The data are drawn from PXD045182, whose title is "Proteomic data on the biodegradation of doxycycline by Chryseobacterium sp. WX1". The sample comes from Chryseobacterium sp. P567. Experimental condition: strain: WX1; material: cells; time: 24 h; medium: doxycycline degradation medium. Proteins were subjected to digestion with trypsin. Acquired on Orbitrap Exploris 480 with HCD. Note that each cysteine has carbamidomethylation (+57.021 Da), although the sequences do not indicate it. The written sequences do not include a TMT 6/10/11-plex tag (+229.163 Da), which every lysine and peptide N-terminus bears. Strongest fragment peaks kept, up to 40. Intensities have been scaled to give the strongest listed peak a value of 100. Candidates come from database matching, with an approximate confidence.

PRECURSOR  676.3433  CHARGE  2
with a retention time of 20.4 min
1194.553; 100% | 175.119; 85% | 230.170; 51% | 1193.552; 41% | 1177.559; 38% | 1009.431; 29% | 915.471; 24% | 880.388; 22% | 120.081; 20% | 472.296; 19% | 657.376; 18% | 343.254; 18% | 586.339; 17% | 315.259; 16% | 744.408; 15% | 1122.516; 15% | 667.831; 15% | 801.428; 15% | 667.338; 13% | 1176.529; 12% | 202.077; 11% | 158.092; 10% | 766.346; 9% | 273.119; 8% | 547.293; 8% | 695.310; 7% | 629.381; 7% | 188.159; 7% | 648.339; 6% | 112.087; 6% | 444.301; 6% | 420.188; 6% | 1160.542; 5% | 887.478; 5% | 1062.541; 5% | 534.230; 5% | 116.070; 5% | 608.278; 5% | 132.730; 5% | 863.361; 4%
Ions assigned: 175.119 y1+ +R | 608.278 y5+ | 695.310 y6+ +S | 766.346 y7+ +A | 880.388 y8+ +N | 1009.431 y9+ +E | 343.254 b1+ +L | 472.296 b2+ +E | 586.339 b3+ +N | 657.376 b4+ +A | 744.408 b5+ +S | 801.428 b6+ +G | 915.471 b7+ +N | 1062.541 b8+ +F | 1177.559 b9+ +D | 158.092 y1-NH3+ | 273.119 y2-NH3+ | 420.188 y3-NH3+ | 534.230 y4-NH3+ | 863.361 y8-NH3+ | 1160.542 b9-NH3+ | 315.259 a1+ | 444.301 a2+ | 629.381 a4+ | 887.478 a7+ | 667.338 precursor-H2O++ | 667.831 precursor-NH3++ | 112.087 Imm-R-NH3 | 120.081 Imm-F | 230.170 tag ion
Rank 1: LENASGNFDR (prob. 99%)
PTMs: only the fixed ones | Precursor mass error: -0.8 ppm | Protein: Efflux RND transporter periplasmic adaptor subunit (EU348_18565, A0A411DRV0) | Precursor neutral mass: 1350.672 Da | Order taken from the database: none